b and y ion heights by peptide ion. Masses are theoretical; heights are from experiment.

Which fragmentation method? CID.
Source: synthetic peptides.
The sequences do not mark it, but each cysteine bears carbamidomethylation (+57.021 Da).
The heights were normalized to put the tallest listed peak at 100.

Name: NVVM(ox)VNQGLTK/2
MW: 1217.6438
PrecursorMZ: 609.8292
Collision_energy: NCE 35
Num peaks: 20
214.119 14 b2
248.160 9 y2
313.187 19 b3
361.245 4 y3
418.266 10 y4
453.739 2 y8 2+
460.222 13 b4
503.273 100 y9 2+
546.325 6 y5
552.808 6 y10 2+
559.291 17 b5
660.367 31 y6
673.334 3 b6
759.436 26 y7
801.392 6 b7
858.414 2 b8
906.471 62 y8
971.498 12 b9
1005.540 73 y9
1072.546 7 b10

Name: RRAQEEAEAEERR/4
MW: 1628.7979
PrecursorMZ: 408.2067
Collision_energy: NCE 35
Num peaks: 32
157.108 2 b2 2+
166.114 22 y2 2+
175.119 14 y1
192.627 1 b3 2+
230.635 74 y3 2+
256.656 2 b4 2+
287.479 2 y7 3+
295.156 2 y4 2+
313.210 5 b2
321.178 6 b5 2+
330.675 44 y5 2+
331.220 19 y2
373.507 2 y9 3+
384.247 100 b3
385.699 19 b6 2+
390.855 5 b10 3+
395.196 7 y6 2+
421.217 12 b7 2+
430.715 16 y7 2+
439.872 1 y11 3+
460.263 3 y3
485.739 48 b8 2+
491.906 31 y12 3+
495.236 15 y8 2+
512.305 5 b4
521.257 19 b9 2+
559.757 6 y9 2+
585.779 48 b10 2+
623.787 2 y10 2+
641.348 2 b5
650.300 24 b11 2+
659.305 3 y11 2+

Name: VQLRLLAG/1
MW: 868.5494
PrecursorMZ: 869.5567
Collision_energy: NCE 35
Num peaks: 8
341.218 14 b3
497.319 90 b4
529.346 10 y5
610.404 24 b5
642.430 31 y6
723.488 47 b6
770.488 10 y7
794.525 100 b7

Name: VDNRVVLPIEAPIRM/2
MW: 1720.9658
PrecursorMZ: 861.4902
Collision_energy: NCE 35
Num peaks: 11
587.333 11 y5
754.443 100 y13 2+
786.965 2 b14 2+
796.468 11 b7
829.460 7 y7
926.513 6 y8
1039.597 2 y9
1135.647 8 b10
1138.665 3 y10
1206.684 2 b11
1237.734 3 y11

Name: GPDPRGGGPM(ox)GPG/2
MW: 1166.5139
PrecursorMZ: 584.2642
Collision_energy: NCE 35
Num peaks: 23
173.092 8 y2
230.114 15 y3
270.108 16 b3
367.161 7 b4
377.149 3 y4
449.714 100 y10 2+
469.711 20 b10 2+
474.202 13 y5
498.222 34 b11 2+
507.227 20 y11 2+
523.262 8 b5
531.223 9 y6
546.748 11 b12 2+
555.753 11 y12 2+
637.305 7 b7
645.266 9 y8
694.327 15 b8
791.379 4 b9
801.367 11 y9
898.420 40 y10
938.415 37 b10
995.436 29 b11
1013.447 11 y11

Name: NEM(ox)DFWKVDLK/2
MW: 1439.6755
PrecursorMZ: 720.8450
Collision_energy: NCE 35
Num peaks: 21
244.093 6 b2
260.197 44 y2
375.224 15 y3
391.128 2 b3
474.292 15 y4
506.155 10 b4
591.250 4 b9 2+
599.302 33 y9 2+
602.387 17 y5
647.792 4 b10 2+
653.224 10 b5
663.824 13 y10 2+
788.466 21 y6
839.303 12 b6
935.535 23 y7
967.398 4 b7
1050.562 17 y8
1066.466 13 b8
1181.493 100 b9
1197.597 17 y9
1294.577 13 b10

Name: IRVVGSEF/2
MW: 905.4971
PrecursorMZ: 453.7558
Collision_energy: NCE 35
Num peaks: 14
166.086 47 y1
270.192 5 b2
295.129 7 y2
369.261 12 b3
371.216 19 b7 2+
382.161 3 y3
397.214 3 y7 2+
439.182 20 y4
468.329 32 b4
525.351 7 b5
538.251 8 y5
612.383 18 b6
637.319 8 y6
741.425 100 b7

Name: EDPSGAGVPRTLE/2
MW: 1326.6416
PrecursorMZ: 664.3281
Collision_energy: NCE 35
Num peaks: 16
450.251 3 y9 2+
486.183 2 b5
518.293 2 y4
542.293 83 y11 2+
557.220 12 b6
590.801 13 b12 2+
599.807 1 y12 2+
614.242 4 b7
615.346 100 y5
713.310 42 b8
714.414 15 y6
771.436 27 y7
842.473 4 y8
899.495 6 y9
986.527 1 y10
1083.579 3 y11